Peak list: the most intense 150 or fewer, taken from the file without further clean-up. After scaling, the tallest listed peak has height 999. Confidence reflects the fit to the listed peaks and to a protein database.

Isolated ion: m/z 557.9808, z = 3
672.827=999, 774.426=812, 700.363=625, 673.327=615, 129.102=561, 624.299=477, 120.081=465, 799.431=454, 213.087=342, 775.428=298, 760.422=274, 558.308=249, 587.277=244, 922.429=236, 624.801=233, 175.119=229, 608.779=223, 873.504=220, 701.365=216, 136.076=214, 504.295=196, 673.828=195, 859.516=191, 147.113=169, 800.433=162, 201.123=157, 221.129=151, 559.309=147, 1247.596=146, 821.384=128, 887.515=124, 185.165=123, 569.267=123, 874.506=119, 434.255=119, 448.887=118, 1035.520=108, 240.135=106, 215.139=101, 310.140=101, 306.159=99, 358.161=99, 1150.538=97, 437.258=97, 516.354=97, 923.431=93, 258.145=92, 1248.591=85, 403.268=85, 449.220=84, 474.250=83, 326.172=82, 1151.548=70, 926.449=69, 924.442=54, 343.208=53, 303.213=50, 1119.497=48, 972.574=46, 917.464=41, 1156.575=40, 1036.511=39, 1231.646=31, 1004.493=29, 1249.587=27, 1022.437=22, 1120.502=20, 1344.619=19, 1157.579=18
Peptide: DRDISLVIEDLKQK
Confidence: firm
Mods: none | Molecular formula: C72H126N20O25 | Share of listed intensity explained: 30% | Bonds covered: 7 of 13 | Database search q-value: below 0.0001 | Protein match: HAUS augmin-like complex subunit 1 (Haus1, Q8BHX1) | Species: Mus musculus | Neutral mass: 1670.921 Da | Order not fixed by the main ion series: D1-S5, E9-D10, K12-Q13
Peak labels: y1-H2O 129.10; y1 147.11; y2-NH3 258.15; IED internal 358.16; y3 403.27; y7++ 437.26; y4 516.35; b5-H2O 569.27; b5 587.28; b6 700.36; b6 iso1 701.37; y6 760.42; b7 799.43; b7 iso1 800.43; y7 873.50; y7 iso1 874.51; y8 972.57; b10 1156.58; b10 iso1 1157.58
Probable co-eluting peptide: SRLFVGNLPPDITEEEMRK (4+, m/z 558.54): y2 303.21; y3 434.26; b4 504.30; b7 774.43; y6 821.38; b8 887.52; y7 922.43; y8 1035.52; y9 1150.54; y10 1247.60

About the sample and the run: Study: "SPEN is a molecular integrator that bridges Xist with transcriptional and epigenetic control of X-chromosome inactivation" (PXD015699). Origin (species): Mus musculus. Sample conditions: material: nuclear extract; extract: GFP-trap immunoprecipitate. Proteolysis: trypsin. The peptide ions were fragmented by HCD; the mass spectrometer was Q Exactive HF-X.